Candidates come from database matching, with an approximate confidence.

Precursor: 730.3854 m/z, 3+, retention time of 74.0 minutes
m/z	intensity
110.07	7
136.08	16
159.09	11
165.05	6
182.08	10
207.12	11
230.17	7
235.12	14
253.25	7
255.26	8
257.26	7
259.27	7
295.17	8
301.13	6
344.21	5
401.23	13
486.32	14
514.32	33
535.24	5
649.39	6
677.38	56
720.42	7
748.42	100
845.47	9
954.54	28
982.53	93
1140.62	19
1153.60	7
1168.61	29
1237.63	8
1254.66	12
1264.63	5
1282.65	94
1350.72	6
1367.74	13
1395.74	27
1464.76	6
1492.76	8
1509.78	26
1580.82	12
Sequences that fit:
#1 [+229.1629]-NGIYAPHWNINANSLLY: 99%
Modified residues: a TMT 6/10/11-plex tag on the N-terminus
Molecular formula: C99[13C]4H150N25[15N]O27
Calculated monoisotopic mass: 2188.1268 Da
Error: +3.4 ppm
Bonds covered: 14 of 16
Peptide ends: one end was not made by the enzyme
Ion assignments: b5 at 748.42 | b9 at 1282.65 | b7 at 982.53 | b4 at 677.38 | b3 at 514.32 | b8 at 1168.61 | a7 at 954.54 | b10 at 1395.74 | b11 at 1509.78 | a8 at 1140.62 | imm Y at 136.08 | int. PH at 235.12 | a3 at 486.32 | b2 at 401.23 | a10 at 1367.74 | a9 at 1254.66 | b12 at 1580.82 | imm W at 159.09 | int. PH-CO at 207.12 | y1 at 182.08 | b6 at 845.47 | b11-NH3 at 1492.76 | y2 at 295.17 | a5 at 720.42 | imm H at 110.07 | cleaved tag at 230.17 | a4 at 649.39 | int. WN at 301.13 | int. PHWN at 535.24 | b1 at 344.21 | b9-H2O at 1264.63

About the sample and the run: The sample comes from Lathyrus oleraceus subsp. oleraceus. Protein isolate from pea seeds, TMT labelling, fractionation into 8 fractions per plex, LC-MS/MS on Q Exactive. Sample details: material: seed protein isolate. Enzymatic digestion was performed using trypsin. The instrument in this experiment was Q Exactive.